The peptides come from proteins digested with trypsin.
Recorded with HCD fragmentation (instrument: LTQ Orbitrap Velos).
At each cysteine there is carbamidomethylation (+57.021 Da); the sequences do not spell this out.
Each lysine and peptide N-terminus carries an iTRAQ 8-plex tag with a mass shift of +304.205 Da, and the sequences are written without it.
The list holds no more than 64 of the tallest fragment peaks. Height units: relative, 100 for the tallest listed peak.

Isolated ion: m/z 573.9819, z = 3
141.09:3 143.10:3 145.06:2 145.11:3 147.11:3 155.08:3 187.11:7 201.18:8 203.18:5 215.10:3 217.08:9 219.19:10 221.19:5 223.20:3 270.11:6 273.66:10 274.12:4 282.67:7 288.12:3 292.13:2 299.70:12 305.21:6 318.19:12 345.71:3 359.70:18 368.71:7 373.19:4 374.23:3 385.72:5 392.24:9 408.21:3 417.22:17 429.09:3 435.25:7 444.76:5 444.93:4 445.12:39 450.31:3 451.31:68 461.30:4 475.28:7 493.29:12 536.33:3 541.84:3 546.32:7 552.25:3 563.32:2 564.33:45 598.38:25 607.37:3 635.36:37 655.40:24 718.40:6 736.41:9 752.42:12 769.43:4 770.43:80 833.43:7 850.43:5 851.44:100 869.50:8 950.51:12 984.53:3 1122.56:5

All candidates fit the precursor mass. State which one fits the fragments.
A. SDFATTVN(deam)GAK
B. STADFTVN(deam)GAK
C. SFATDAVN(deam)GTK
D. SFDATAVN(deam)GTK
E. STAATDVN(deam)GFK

Answer: E

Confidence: firm
Fragment annotation: DV-CO internal = 187.11, DV internal = 215.10, TD internal = 217.08, ATD-H2O internal = 270.11, ATD internal = 288.12, y2++ = 299.70, whole tag = 305.21, y4++ = 385.72, b1 = 392.24, y5++ = 435.25, y1 = 451.31, b2-H2O = 475.28, b2 = 493.29, a3 = 536.33, b3-H2O = 546.32, b3 = 564.33, y2 = 598.38, a4 = 607.37, b4 = 635.36, y3 = 655.40, b5-H2O = 718.40, b5 = 736.41, y4-H2O = 752.42, y4 = 770.43, b6-H2O = 833.43, b6 = 851.44, y5 = 869.50, b7 = 950.51, y6 = 984.53, b9 = 1122.56